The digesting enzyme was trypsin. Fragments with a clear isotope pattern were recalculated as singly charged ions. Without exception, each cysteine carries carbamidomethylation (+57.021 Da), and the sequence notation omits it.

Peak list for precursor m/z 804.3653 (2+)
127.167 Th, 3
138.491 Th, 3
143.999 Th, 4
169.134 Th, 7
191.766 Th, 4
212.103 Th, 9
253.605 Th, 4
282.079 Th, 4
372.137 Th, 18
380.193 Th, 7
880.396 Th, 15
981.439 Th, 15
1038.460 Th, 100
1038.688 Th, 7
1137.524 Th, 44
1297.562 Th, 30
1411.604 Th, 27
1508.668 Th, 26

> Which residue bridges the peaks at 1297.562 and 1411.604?
The interval measures 114.042 and matches asparagine (N), residue mass 114.043.

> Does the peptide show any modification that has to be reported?
No.

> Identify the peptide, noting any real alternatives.
VPNCVGTYNQGNER
Posterior probability: 0.99

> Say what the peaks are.
169.13 a2, 212.10 int. PN, 372.14 int. PNC, 880.40 y7, 981.44 y8, 1038.46 y9, 1137.52 y10, 1297.56 y11, 1411.60 y12, 1508.67 y13

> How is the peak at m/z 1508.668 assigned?
That's y13 at m/z 1508.668, in other words the last 13 residues (PNCVGTYNQGNER), charge 1+.

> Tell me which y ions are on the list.
y7, y8, y9, y10, y11, y12 and y13.

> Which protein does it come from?
Mitotic checkpoint protein BUB3 (LOC118272682, A0A2H1V339, Spodoptera frugiperda), residues 133 to 146; the same sequence is also encoded elsewhere (other genes: 1).